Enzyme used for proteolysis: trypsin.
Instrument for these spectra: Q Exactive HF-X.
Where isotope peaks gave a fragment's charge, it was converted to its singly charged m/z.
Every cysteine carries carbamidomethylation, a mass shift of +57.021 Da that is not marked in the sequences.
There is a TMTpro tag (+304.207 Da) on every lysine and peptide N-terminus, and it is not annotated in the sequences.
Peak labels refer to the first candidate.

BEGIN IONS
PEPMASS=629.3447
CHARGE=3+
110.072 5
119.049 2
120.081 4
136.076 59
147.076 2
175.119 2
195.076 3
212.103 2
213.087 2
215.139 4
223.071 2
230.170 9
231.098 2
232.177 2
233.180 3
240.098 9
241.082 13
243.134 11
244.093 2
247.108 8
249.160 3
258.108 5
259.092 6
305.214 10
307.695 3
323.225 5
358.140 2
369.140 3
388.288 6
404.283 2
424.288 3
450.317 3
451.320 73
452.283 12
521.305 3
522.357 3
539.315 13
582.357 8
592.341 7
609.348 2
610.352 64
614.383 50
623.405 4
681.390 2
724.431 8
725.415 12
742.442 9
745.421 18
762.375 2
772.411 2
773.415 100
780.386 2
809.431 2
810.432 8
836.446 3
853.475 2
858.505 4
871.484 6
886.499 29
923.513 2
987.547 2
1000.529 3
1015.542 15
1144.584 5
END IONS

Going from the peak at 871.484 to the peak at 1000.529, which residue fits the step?
It works out to 129.045, which fits glutamate (E) (residue mass 129.043).

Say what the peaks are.
451.32 → y_1 +K
614.38 → y_2 +Y
307.70 → y_2++
742.44 → y_3 +Q
871.48 → y_4 +E
1000.53 → y_5 +E
452.28 → b_1 +F
539.32 → b_2 +S
610.35 → b_3 +A
773.42 → b_4 +Y
886.50 → b_5 +L
1015.54 → b_6 +E
1144.58 → b_7 +E
724.43 → y_3-H2O
725.42 → y_3-NH3
853.48 → y_4-H2O
521.31 → b_2-H2O
592.34 → b_3-H2O
424.29 → a_1
582.36 → a_3
745.42 → a_4
858.51 → a_5
987.55 → a_6
215.14 → int(LE-CO)
231.10 → int(EE-CO)
240.10 → int(EQ-H2O)
241.08 → int(EE-H2O)
243.13 → int(LE)
258.11 → int(EQ)
259.09 → int(EE)
120.08 → imm(F)
136.08 → imm(Y)
305.21 → intact tag

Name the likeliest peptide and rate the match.
  FSAYLEEQYK	0.99

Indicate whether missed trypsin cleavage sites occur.
The peptide contains none.

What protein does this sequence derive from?
Alpha-1,4 glucan phosphorylase (LOC103048179, A0A9F2WBX9), residues 546 to 555.

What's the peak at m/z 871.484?
The peak at m/z 871.484 is y_4: the last 4 residues (EQYK), charge 1+.

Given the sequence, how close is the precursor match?
Using the theoretical m/z of 629.3446, one obtains an error of +0.2 ppm.